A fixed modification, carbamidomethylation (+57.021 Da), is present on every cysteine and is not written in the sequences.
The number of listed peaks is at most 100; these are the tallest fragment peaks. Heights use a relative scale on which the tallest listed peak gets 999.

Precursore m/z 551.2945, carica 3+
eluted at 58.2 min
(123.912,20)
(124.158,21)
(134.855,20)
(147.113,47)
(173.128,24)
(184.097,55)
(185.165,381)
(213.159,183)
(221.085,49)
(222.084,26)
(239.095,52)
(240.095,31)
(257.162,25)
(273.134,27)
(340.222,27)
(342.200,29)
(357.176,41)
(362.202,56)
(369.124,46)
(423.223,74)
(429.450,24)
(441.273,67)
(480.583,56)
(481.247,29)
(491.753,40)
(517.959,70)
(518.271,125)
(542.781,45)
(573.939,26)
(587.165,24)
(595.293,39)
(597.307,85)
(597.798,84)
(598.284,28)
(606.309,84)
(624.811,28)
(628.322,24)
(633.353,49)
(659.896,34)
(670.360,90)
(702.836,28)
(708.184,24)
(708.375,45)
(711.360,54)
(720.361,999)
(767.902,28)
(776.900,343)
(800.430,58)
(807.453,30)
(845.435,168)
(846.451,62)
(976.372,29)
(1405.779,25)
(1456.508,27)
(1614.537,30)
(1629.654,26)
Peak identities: 147.11 [y1 +K], 362.20 [y3 +SQ], 633.35 [y6 +TGI], 845.44 [y8 +PD], 423.22 [y8++], 491.75 [y9++ +H], 606.31 [y11++ +QT], 720.36 [y12++ +K(succ)], 776.90 [y13++ +L], 518.27 [y13+++], 213.16 [b2 +VL], 441.27 [b3 +K(succ)], 257.16 [y2-H2O], 597.31 [y11-H2O++], 597.80 [y11-NH3++], 711.36 [y12-H2O++], 767.90 [y13-H2O++], 185.17 [a2], 357.18 [int(K(succ)Q)]
Proposed peptide: VLK(succ)QTHPDTGISQK
Assignment confidence: 0.99
Also possible: none close
PTMs: succinylation on K3; Theoretical neutral mass: 1650.8577 Da; Share of listed intensity explained: 69%; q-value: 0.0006; Observed mass: 1650.862 Da; Residues the ladder does not order: Q4-T5, P7-D8, T9-I11, S12-Q13

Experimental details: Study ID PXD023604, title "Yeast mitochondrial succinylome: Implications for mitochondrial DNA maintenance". The sample was taken from Saccharomyces cerevisiae. Mitoplast proteins acetone-precipitated, reduced, alkylated, trypsin-digested, oxidised with H2O2, C18 SPE; 5% kept for protein background, 95% enriched with anti-succinyllysine antibody resin; LC-MS/MS on LTQ Orbitrap Elite. Conditions of this sample: material: mitochondria (mitoplasts); genotype: wild type; extract: anti-succinyllysine enrichment. Digestion enzyme: trypsin. Acquisition: HCD on LTQ Orbitrap Elite.